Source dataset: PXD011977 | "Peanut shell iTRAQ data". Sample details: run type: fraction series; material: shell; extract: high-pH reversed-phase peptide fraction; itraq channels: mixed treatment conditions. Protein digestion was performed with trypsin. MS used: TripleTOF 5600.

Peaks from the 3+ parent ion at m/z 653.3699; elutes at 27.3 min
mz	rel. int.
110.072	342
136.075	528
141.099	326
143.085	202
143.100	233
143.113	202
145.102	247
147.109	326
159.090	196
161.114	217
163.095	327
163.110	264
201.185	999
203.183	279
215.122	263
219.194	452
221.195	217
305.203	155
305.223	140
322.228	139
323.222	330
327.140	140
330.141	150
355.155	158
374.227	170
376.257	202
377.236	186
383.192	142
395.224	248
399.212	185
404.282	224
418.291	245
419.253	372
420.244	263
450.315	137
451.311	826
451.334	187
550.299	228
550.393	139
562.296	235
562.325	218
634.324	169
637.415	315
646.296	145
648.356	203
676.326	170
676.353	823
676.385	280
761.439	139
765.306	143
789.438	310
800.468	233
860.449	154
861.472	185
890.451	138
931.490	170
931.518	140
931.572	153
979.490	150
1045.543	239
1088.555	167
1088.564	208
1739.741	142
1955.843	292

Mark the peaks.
[(136.08, "immonium Y"), (451.31, "y1"), (550.39, "y2"), (562.33, "b3"), (637.42, "y3"), (648.36, "a4"), (676.35, "b4"), (761.44, "a5"), (789.44, "b5"), (800.47, "y4"), (931.52, "b7"), (1045.54, "b8")]

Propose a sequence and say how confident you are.
[iTRAQ8plex]-AADNIAANLYSVK[iTRAQ8plex]
Probability: 99%
Other contenders: nothing close